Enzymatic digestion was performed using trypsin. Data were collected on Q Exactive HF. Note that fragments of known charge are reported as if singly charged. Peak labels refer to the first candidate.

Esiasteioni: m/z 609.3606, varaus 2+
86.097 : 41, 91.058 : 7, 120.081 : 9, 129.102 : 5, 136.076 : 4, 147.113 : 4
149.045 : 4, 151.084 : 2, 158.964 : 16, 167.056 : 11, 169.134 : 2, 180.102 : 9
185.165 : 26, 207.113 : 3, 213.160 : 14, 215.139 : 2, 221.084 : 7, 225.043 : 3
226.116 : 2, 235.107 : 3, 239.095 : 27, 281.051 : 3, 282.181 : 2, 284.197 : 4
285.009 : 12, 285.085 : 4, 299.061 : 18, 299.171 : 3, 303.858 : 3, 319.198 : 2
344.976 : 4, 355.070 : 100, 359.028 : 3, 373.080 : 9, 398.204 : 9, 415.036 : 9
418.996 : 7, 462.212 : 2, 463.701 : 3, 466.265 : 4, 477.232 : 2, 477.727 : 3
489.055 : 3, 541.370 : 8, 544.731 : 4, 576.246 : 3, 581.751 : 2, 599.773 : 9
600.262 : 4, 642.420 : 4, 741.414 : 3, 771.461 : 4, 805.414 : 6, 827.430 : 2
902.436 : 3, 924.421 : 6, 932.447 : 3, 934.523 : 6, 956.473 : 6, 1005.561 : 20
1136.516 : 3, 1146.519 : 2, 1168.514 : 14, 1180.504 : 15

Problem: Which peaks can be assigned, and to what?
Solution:
imm. L/I 86.10
y1-H2O 129.10
imm. Y 136.08
y1 147.11
a2 185.17
b2 213.16
internal-PLA 282.18
b3 284.20
y5 541.37
y6 642.42
y7 771.46
y8 934.52
y9 1005.56

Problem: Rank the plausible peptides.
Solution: IVAYETPLALK
Match confidence: 99%
Not ruled out: none

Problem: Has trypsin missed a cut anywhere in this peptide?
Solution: No missed sites.

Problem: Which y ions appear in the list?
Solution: y1, y5, y6, y7, y8 and y9.